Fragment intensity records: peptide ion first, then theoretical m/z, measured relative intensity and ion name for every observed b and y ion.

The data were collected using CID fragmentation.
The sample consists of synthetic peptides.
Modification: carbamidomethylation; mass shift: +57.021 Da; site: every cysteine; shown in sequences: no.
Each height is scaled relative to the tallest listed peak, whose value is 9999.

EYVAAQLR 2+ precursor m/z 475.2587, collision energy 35
    175.119  2099 [y1]
    288.203  5400 [y2]
    293.113  1200 [b2]
    329.206  3200 [y6++]
    392.182  1200 [b3]
    410.737  100 [y7++]
    416.262  9198 [y3]
    463.219  600 [b4]
    487.299  9799 [y4]
    534.256  300 [b5]
    558.336  9999 [y5]
    657.404  3000 [y6]
    662.314  300 [b6]
    775.398  200 [b7]

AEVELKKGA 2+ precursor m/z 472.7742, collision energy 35
    147.076  200 [y2]
    201.087  2600 [b2]
    202.137  200 [y4++]
    275.171  900 [y3]
    300.155  800 [b3]
    323.200  100 [y6++]
    372.734  9999 [y7++]
    403.266  1100 [y4]
    428.250  1100 [b8++]
    429.198  1100 [b4]
    437.256  2199 [y8++]
    516.350  1999 [y5]
    542.282  500 [b5]
    645.393  2700 [y6]
    670.377  100 [b6]
    744.461  2300 [y7]
    798.472  500 [b7]

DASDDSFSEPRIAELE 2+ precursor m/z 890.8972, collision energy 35
    390.187  400 [y3]
    504.157  700 [b5]
    522.272  100 [y9++]
    574.308  200 [y5]
    591.189  600 [b6]
    639.322  200 [y11++]
    696.307  100 [b13++]
    696.836  200 [y12++]
    730.409  1100 [y6]
    738.258  1000 [b7]
    754.349  700 [y13++]
    760.829  1700 [b14++]
    797.865  900 [y14++]
    817.371  6801 [b15++]
    825.290  1300 [b8]
    827.462  9999 [y7]
    833.384  300 [y15++]
    954.332  2900 [b9]
    956.505  1899 [y8]
    1043.537  2800 [y9]
    1190.605  500 [y10]
    1207.486  200 [b11]
    1277.637  500 [y11]
    1320.570  600 [b12]
    1391.607  300 [b13]
    1392.664  1700 [y12]
    1507.691  200 [y13]
    1520.650  1400 [b14]

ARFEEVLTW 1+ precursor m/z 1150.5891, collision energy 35
    375.214  400 [b3]
    504.257  6098 [b4]
    518.297  100 [y4]
    633.299  9999 [b5]
    647.340  300 [y5]
    732.367  3501 [b6]
    776.383  200 [y6]
    845.452  4799 [b7]
    923.451  200 [y7]
    946.499  7499 [b8]
    1079.552  300 [y8]

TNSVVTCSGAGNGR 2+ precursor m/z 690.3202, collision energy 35
    216.098  900 [b2]
    232.140  800 [y2]
    303.130  600 [b3]
    346.183  300 [y3]
    389.667  400 [y8++]
    402.198  1200 [b4]
    403.205  2800 [y4]
    474.242  1600 [y5]
    501.267  1999 [b5]
    531.263  2300 [y6]
    539.259  400 [y11++]
    582.775  1000 [y12++]
    602.314  1000 [b6]
    618.295  3401 [y7]
    639.796  1500 [y13++]
    778.326  3100 [y8]
    849.377  800 [b8]
    879.374  9999 [y9]
    906.399  200 [b9]
    977.436  1500 [b10]
    978.442  7699 [y10]
    1034.457  300 [b11]
    1077.511  1400 [y11]
    1148.500  1200 [b12]
    1164.543  2199 [y12]
    1205.521  400 [b13]

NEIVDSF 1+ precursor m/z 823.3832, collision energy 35
    244.093  400 [b2]
    253.118  100 [y2]
    357.177  2900 [b3]
    456.245  1700 [b4]
    467.214  600 [y4]
    571.272  1100 [b5]
    580.298  1100 [y5]
    658.304  9999 [b6]
    709.340  200 [y6]

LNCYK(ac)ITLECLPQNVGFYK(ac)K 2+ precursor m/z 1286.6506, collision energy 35
    480.282  200 [y3]
    684.372  1800 [y5]
    721.334  800 [b5]
    783.440  500 [y6]
    834.418  600 [b6]
    895.434  100 [b14++]
    897.483  800 [y7]
    935.466  400 [b7]
    944.968  100 [b15++]
    1011.540  100 [y16++]
    1025.542  200 [y8]
    1048.550  700 [b8]
    1122.594  9999 [y9]
    1173.087  100 [y18++]
    1177.592  800 [b9]
    1213.598  400 [b19++]
    1235.678  1200 [y10]
    1337.623  1100 [b10]
    1395.709  2300 [y11]
    1450.707  2199 [b11]
    1524.752  3300 [y12]
    1637.836  1000 [y13]
    1738.883  2300 [y14]
    1789.861  200 [b14]
    1851.967  1000 [y15]
    1888.930  1000 [b15]
    1945.951  100 [b16]

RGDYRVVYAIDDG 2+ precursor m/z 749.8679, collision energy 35
    329.157  2199 [b3]
    374.198  200 [b6++]
    423.733  300 [b7++]
    505.264  400 [b8++]
    540.783  1000 [b9++]
    597.325  700 [b10++]
    648.321  200 [b5]
    653.278  200 [y6]
    654.838  8598 [b11++]
    671.817  200 [y12++]
    712.352  9999 [b12++]
    846.458  200 [b7]
    1170.579  3100 [y10]
    1342.627  300 [y12]